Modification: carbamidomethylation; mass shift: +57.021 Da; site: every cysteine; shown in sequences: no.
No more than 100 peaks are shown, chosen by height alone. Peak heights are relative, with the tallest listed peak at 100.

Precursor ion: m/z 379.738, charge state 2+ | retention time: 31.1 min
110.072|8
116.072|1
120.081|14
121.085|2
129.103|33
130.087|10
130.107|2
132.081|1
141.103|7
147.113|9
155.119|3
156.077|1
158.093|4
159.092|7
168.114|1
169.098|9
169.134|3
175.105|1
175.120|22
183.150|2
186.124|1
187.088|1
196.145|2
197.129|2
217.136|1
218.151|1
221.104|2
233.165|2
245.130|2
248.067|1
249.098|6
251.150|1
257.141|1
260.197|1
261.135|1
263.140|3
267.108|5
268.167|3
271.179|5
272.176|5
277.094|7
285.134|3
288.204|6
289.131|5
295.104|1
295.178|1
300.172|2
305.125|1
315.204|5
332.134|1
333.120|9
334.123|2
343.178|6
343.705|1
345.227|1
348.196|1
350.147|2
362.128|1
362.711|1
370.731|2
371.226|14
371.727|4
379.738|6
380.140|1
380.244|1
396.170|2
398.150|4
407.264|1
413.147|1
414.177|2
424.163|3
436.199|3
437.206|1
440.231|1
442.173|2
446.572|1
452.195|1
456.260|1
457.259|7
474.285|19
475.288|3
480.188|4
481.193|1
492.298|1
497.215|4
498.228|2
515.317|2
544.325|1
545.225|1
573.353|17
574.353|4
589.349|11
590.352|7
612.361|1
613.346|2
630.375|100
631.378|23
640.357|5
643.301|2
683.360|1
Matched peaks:
- y5, 630.375
- y5 13C, 631.378
- y1, 175.120
- y3, 474.285
- y4, 573.353
- precursor-NH3++, 371.226
- b2-NH3, 169.098
- W immonium, 159.092
- y3-NH3, 457.259
- precursor++, 379.738
- internal GVW, 343.178
- y2, 288.204
- internal WL-CO, 272.176
- y2-NH3, 271.179
- precursor-NH3++ 13C, 371.727
- y1-NH3, 158.093
- y4 13C, 574.353
- b3-NH3, 268.167
- y3 13C, 475.288
- precursor-H2O++, 370.731
- y5-NH3, 613.346
- internal WL, 300.172
- b2-H2O, 168.114
- b2, 186.124
- internal GVWL, 456.260
Call: KGVWLR
Certainty: 99%
Close rivals: n/a
Share of listed intensity explained: 54% | Backbone bonds with an ion: 5 of 5 | From protein: Lysophosphatidylserine lipase ABHD12 (ABHD12, Q8N2K0) | Protein positions: 66-71 | Measured neutral mass: 757.461 Da | Order taken from the database: none

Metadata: Sample source (organism): Homo sapiens. Proteins were proteolysed with trypsin. Fragmentation by HCD.